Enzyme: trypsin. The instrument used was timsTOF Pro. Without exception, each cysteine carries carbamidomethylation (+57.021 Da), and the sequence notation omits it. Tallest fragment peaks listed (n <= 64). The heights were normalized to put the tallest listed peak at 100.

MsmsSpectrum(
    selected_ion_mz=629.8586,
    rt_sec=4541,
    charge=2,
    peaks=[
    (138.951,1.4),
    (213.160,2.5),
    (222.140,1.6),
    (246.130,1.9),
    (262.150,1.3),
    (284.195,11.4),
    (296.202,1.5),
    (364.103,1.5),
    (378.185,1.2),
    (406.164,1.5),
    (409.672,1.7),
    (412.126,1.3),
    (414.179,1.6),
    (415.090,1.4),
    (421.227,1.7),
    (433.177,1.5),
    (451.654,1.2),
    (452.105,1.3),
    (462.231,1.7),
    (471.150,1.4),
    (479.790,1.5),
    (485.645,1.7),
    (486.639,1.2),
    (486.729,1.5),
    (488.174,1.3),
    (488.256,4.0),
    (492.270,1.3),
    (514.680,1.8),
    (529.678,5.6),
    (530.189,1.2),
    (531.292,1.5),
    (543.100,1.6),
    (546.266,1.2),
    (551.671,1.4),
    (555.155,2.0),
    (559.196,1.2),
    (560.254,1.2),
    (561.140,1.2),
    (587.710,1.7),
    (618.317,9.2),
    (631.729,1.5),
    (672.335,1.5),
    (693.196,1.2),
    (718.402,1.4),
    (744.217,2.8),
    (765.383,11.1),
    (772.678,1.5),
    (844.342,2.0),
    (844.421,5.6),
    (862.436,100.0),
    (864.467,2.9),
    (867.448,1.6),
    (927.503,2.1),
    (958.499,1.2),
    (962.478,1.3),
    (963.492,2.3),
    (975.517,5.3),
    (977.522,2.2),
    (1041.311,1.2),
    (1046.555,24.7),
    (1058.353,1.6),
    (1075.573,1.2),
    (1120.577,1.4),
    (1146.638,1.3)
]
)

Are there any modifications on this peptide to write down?
Nope.

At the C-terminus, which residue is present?
R, arginine.

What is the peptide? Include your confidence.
{"LVALPFQLDSR": "secure"}

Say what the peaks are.
213.160 = b2, 262.150 = y2, 284.195 = b3, 618.317 = y5, 765.383 = y6, 844.421 = y7-H2O, 862.436 = y7, 958.499 = y8-NH3, 975.517 = y8, 1046.555 = y9

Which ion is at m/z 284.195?
m/z 284.195 is due to b3, that is, the first 3 residues (LVA), charge 1+.

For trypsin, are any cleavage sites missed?
No missed cleavages.

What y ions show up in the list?
y2, y5, y6, y7, y8 and y9.

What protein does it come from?
Fc gamma binding protein (FCGBP, A0AAA9SGY6), residues 2156 to 2166.